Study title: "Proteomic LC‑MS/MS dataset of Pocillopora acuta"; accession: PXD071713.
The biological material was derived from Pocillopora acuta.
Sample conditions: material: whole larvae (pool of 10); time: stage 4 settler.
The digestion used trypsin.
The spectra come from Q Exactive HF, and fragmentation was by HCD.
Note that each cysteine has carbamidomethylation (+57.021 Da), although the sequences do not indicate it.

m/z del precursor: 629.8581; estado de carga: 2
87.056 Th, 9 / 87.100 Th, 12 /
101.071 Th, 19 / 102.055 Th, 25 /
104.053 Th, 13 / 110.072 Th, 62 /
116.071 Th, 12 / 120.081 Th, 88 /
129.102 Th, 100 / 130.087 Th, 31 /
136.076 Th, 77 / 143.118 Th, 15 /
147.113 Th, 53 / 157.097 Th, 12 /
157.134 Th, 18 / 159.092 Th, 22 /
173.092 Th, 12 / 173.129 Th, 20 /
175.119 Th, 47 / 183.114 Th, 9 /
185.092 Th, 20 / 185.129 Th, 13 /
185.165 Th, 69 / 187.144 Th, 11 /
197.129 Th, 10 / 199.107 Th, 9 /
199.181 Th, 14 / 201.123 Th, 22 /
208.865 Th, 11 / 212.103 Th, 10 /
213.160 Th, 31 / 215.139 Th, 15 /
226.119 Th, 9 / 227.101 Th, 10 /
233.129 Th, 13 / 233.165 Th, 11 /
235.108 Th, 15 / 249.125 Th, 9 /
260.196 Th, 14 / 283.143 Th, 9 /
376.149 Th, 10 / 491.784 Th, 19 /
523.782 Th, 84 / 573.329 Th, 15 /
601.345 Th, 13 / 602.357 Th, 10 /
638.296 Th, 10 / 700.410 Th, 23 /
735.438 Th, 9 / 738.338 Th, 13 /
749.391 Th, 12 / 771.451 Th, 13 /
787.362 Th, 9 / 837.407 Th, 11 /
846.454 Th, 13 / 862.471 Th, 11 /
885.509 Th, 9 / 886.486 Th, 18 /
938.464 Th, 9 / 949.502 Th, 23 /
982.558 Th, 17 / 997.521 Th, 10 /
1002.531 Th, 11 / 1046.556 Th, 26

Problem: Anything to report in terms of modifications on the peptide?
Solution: Reportable modification: yes; oxidation on M6.

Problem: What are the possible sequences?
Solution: VLPSIM(ox)NEVLK
Match probability: 0.99

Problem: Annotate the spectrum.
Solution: 87.056 (imm(N)); 102.055 (imm(E)); 104.053 (imm(M)); 129.102 (y(1)-18); 130.087 (y(1)-17); 147.113 (y(1)); 185.165 (a(2)); 213.160 (b(2)); 260.196 (y(2)); 491.784 (y(9)-64^2); 523.782 (y(9)^2); 602.357 (y(5)); 749.391 (y(6)); 862.471 (y(7)); 885.509 (y(8)-64); 949.502 (y(8)); 982.558 (y(9)-64); 1046.556 (y(9))

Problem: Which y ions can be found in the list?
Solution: y1, y2, y5, y6, y7, y8 and y9.

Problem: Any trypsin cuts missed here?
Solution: No missed sites.

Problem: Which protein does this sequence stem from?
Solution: Prohibitin (pdam_00010989, A0A3M6U4C7, Pocillopora damicornis), residues 131 to 141; it is shared, with other genes numbering 1.

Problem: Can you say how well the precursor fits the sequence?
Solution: The error is +1.1 ppm, given a calculated m/z of 629.8574.